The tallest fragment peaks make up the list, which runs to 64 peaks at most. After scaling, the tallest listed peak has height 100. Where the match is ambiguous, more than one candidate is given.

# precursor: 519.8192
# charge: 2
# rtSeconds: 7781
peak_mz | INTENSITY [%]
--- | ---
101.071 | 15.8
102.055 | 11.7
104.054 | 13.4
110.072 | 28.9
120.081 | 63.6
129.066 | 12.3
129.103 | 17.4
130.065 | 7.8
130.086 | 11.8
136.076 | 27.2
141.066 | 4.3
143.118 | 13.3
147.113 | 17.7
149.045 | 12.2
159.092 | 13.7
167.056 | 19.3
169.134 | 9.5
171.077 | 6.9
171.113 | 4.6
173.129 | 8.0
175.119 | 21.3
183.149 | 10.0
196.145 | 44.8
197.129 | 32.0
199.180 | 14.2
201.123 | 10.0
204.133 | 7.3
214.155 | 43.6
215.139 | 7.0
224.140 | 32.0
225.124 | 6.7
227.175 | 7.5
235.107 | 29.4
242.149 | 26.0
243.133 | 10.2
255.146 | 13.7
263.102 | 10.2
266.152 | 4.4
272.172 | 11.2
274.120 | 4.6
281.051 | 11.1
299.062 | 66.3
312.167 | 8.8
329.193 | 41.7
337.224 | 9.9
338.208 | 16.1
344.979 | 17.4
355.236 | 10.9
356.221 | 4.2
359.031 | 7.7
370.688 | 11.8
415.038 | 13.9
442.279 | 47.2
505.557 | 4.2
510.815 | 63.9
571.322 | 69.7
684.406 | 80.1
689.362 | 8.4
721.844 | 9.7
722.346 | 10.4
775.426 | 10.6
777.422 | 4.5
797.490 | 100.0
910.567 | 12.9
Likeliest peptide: QLLLEIGPR
Confidence: 99%
Precursor mass error: +0.5 ppm
Explained intensity: 54%
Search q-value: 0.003
Source protein: Phosphoribosylformylglycinamidine synthase (Pfas, P35421)
Peptide ends: one end was not made by the enzyme
Fragment ions: {"y7+": 797.490, "y6+": 684.406, "y5+": 571.322, "p-H2O++": 510.815, "y4+": 442.279, "a2+": 214.155, "y3+": 329.193, "b2-H2O+": 224.140, "b2+": 242.149, "y1+": 175.119, "b3-NH3+": 338.208, "a1+": 101.071, "internal LL-CO": 199.180, "y2-NH3+": 255.146, "internal IG-CO": 143.118, "y8+": 910.567, "imm E": 102.055, "y2+": 272.172, "b3+": 355.236, "internal LE": 243.133, "b3-H2O+": 337.224, "y3-NH3+": 312.167, "internal LL": 227.175, "internal LE-CO": 215.139, "b2-NH3+": 225.124, "internal IG": 171.113, "internal LLE": 356.221}

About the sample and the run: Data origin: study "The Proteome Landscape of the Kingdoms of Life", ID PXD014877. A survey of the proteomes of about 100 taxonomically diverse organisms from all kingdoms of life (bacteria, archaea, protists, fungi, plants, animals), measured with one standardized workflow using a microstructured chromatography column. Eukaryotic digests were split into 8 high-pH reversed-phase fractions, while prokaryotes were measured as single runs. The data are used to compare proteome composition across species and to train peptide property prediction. Conditions of this sample: organism: Gallus gallus; fraction: high-pH fraction 7. Protein cleavage by trypsin. For these measurements the instrument was Q Exactive and fragmentation was done by HCD.